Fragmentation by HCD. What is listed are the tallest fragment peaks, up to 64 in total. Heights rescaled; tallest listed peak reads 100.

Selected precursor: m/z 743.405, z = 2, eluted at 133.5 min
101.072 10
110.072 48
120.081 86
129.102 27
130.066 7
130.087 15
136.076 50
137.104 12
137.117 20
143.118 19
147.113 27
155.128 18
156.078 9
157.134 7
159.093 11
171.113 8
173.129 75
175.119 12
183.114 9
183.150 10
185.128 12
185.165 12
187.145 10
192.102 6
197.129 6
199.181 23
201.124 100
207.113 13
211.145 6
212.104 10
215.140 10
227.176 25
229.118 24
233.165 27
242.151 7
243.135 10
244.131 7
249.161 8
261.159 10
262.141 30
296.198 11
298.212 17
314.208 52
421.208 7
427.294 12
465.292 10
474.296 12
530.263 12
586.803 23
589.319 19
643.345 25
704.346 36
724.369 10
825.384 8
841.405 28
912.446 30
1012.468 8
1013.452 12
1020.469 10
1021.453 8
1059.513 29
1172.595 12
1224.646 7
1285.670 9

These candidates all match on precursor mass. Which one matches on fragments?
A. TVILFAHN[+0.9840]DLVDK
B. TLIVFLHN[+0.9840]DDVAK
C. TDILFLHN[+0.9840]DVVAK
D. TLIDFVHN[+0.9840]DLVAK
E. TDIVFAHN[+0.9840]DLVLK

Candidate A: TVILFAHN[+0.9840]DLVDK. Series b and y, matched ions: 17 for A, 6 for B, 1 for C, 2 for D and 1 for E.

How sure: secure, 99%
Peaks accounted for: 201.12 b2 | 120.08 Imm-F | 173.13 a2 | 314.21 b3 | 110.07 Imm-H | 704.35 y6 | 912.45 y8 | 262.14 y2 | 1059.51 y9 | 841.41 y7 | 147.11 y1 | 129.10 y1-18 | 233.17 int(LF-28) | 643.35 y11(2+) | 227.18 int(IL) | 229.12 int(DL) | 199.18 int(IL-28) | 586.80 y10(2+) | 589.32 y5 | 130.09 y1-17 | 1172.60 y10 | 427.29 b4 | 474.30 y4 | 530.26 y9(2+) | 296.20 b3-18 | 261.16 int(LF) | 183.11 b2-18 | 1285.67 y11 | 421.21 y7(2+) | 244.13 y2-18